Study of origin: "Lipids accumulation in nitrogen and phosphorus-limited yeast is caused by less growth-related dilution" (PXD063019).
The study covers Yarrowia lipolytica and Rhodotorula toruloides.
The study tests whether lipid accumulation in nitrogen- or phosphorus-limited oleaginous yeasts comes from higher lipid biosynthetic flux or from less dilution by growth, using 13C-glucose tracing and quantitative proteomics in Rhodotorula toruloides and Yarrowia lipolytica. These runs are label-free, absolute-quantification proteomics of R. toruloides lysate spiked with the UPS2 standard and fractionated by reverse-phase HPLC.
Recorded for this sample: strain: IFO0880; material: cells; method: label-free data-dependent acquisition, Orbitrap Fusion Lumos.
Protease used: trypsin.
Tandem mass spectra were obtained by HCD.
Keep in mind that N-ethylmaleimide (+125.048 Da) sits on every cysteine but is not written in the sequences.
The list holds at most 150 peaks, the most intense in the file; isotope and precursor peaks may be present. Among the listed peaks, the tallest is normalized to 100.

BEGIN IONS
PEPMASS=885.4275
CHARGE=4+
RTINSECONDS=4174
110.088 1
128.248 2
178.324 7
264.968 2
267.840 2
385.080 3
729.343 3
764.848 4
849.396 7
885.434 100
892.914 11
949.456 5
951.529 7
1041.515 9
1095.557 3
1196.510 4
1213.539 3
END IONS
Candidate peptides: {"QEESRPSTPSNPFALLSGGGDMAEEPAPASQRPK": 0.60, "something else": 0.40}
Measured neutral mass: 3537.681 Da
Labelled peaks: b13^2+ (729.34), b14^2+ (764.85), y17^2+ (849.40), y18^2+ (892.91), y19^2+ (949.46), y9 (951.53), y21^2+ (1041.52), b11-NH3 (1196.51), b11 (1213.54)